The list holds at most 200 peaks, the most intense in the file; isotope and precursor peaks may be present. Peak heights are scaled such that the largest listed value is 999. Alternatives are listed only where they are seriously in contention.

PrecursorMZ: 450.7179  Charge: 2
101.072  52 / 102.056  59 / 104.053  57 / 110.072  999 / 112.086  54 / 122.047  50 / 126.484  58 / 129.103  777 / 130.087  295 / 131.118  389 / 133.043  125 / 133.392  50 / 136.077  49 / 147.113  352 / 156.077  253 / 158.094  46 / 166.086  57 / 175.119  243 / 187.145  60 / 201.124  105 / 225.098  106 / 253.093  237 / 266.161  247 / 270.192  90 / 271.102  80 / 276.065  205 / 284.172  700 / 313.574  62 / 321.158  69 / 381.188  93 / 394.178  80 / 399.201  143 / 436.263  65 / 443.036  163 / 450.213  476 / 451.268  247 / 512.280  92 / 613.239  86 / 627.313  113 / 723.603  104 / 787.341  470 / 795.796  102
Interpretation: IC[+57.0215]DIDHK (secure)
Elemental formula: C37H61N11O13S
Bond coverage: 6 of 6
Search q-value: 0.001
Residues whose order the peaks leave open: none
Peak assignments:
immonium H 110.072
y(1)-H2O+ 129.103
y(1)-NH3+ 130.087
immonium C(cam) 133.043
y(1)+ 147.113
internal-DH-CO 225.098
internal-DH 253.093
y(2)-H2O+ 266.161
internal-C[+57.0215]D 276.065
y(2)+ 284.172
y(3)-H2O+ 381.188
y(6)++ 394.178
y(3)+ 399.201
y(4)+ 512.280
y(5)+ 627.313
y(6)+ 787.341

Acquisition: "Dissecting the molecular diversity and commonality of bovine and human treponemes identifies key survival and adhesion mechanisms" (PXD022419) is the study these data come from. Sample conditions: organism: Treponema sp. T19; material: cell pellet. Enzyme used for proteolysis: trypsin. Instrument = Q Exactive.